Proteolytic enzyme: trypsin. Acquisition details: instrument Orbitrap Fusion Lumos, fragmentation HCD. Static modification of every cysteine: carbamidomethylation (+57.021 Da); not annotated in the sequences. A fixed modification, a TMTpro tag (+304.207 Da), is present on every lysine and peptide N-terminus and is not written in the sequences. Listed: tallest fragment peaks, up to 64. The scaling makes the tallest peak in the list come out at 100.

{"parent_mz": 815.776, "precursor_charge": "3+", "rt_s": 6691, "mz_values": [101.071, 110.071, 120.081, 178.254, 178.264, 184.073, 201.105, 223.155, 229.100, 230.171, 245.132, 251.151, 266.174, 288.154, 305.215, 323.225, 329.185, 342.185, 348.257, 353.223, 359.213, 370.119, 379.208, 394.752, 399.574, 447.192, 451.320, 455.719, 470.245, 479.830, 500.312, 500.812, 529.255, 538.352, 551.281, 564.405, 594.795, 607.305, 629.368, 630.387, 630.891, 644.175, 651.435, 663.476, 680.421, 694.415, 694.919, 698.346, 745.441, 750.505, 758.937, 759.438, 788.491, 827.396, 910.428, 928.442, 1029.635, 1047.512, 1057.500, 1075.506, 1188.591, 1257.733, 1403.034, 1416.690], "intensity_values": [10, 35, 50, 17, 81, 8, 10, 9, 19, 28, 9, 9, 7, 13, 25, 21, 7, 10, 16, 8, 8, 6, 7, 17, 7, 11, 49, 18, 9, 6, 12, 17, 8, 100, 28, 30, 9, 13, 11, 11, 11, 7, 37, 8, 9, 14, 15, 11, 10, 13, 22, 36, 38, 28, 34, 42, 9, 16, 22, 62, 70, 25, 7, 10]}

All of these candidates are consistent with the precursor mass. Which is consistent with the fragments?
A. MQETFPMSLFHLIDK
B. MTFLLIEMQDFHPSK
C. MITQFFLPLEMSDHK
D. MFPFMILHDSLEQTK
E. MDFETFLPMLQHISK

Best fit: E
Totals of matched b and y ions: 2 for A, 2 for B, 1 for C, 2 for D and 16 for E.

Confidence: very strong, 99%
Marked peaks:
- immonium Q, 101.071
- immonium H, 110.071
- immonium F, 120.081
- internal PM-CO, 201.105
- internal HI-CO, 223.155
- internal PM, 229.100
- internal ML, 245.132
- internal HI, 251.151
- tag ion, 305.215
- internal LPM, 342.185
- internal LQH, 379.208
- y4++, 394.752
- y1, 451.320
- internal PMLQ, 470.245
- y2, 538.352
- b2, 551.281
- internal PMLQH, 607.305
- y8++, 629.368
- y3, 651.435
- b3, 698.346
- y10++, 759.438
- y4, 788.491
- b4, 827.396
- b5-H2O, 910.428
- b5, 928.442
- y6, 1029.635
- a6, 1047.512
- b6-H2O, 1057.500
- b6, 1075.506
- b7, 1188.591
- y8, 1257.733
- b9, 1416.690